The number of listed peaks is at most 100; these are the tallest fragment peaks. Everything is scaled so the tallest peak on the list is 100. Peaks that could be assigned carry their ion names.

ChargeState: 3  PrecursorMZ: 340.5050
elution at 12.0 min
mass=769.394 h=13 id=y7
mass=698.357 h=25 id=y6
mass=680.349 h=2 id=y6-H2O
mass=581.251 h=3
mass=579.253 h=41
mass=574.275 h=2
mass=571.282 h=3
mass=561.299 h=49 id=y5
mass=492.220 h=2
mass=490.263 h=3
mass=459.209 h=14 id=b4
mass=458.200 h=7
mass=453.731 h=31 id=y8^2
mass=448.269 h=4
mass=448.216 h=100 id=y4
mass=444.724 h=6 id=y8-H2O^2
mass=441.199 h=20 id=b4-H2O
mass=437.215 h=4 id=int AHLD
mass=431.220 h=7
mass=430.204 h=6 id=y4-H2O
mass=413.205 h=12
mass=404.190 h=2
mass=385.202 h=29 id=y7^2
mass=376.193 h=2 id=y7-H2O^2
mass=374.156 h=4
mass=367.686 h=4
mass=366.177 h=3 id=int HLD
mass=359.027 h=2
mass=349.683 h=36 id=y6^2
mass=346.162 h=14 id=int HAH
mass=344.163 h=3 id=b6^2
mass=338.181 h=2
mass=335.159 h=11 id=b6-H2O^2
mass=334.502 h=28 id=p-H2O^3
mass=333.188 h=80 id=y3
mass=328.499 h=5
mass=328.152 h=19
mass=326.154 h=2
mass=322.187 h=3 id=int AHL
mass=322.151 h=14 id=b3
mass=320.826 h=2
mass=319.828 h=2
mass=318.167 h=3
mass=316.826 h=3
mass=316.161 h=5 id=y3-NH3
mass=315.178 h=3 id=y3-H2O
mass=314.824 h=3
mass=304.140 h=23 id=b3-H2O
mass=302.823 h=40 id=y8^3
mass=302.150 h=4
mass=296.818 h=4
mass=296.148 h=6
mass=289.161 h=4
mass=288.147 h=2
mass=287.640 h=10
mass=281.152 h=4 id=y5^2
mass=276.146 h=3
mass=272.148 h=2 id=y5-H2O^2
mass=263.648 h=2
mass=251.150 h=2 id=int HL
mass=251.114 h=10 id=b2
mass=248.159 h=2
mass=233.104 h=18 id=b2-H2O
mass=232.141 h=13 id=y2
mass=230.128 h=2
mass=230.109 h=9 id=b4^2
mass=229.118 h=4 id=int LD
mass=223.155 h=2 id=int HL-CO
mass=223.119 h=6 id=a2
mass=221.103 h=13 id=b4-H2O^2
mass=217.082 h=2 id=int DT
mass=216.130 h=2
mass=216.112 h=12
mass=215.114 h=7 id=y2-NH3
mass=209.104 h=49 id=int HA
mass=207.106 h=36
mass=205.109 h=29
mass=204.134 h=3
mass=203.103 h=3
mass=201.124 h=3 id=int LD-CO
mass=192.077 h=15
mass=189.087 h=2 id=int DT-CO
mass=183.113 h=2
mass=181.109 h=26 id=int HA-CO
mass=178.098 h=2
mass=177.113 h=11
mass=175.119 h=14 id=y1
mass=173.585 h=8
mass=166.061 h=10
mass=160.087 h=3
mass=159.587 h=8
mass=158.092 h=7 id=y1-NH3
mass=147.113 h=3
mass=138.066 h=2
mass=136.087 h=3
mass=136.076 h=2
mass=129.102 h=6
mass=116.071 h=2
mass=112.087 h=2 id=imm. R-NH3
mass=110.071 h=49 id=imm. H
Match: (ac)-AHAHLDTGR [99%]
PTMs: acetylation on the N-terminus | Chemical formula: C42H66N16O14 | Theoretical neutral mass: 1018.4944 Da | From protein: Neutral alpha-glucosidase AB (GANAB, Q14697) | Species: Homo sapiens | Observed mass: 1018.493 Da | Residues the ladder does not order: none

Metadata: The biological source of the sample is Homo sapiens. The peptides come from proteins digested with trypsin. Fragment ions were generated by HCD.